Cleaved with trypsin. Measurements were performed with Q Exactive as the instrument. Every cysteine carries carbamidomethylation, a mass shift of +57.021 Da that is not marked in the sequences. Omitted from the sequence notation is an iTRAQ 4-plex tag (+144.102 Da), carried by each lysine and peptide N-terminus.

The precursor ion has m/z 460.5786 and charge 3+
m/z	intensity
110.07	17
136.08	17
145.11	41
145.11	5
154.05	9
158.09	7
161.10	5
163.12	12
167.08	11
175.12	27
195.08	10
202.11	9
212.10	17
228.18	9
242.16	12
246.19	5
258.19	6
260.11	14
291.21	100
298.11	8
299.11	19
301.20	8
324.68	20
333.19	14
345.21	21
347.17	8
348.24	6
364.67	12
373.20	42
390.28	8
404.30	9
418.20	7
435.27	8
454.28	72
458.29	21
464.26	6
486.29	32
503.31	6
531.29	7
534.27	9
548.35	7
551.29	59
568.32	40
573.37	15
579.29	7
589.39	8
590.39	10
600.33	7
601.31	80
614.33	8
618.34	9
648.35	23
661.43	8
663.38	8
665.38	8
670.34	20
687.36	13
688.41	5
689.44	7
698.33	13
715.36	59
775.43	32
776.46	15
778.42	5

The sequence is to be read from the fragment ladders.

The precursor at m/z 460.5786 with charge 3+ has a neutral mass of 1378.714 Da.

y ladder as read from the C-terminus, with water plus a proton (19.018) as the base:
y1 291.21: +272.19 = K(+144.10)
y2 454.28: +163.07 = Y
y3 568.32: +114.04 = N
y4 665.38: +97.06 = P
Last y -> MH+ (whole peptide): 714.34 = an unresolved gap

b ions: N-terminus first, starting mass one proton (1.007):
b1 242.16: +241.15 = P with the terminal +144.10
b2 373.20: +131.04 = M
b3 486.29: +113.09 = L/I
b4 601.31: +115.02 = D
b5 715.36: +114.05 = N

The match is PMIDNPNYK (calculated mass 1378.716 Da). Telling L from I takes more than these masses.

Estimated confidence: near certain
Annotation: {"136.08": "imm Y", "145.11": "whole tag", "212.10": "NP internal", "242.16": "b1", "291.21": "y1", "324.68": "y4-NH3^2", "333.19": "y4^2", "345.21": "a2", "373.20": "b2", "454.28": "y2", "458.29": "a3", "486.29": "b3", "551.29": "y3-NH3", "568.32": "y3", "601.31": "b4", "648.35": "y4-NH3", "665.38": "y4", "687.36": "a5", "698.33": "b5-NH3", "715.36": "b5"}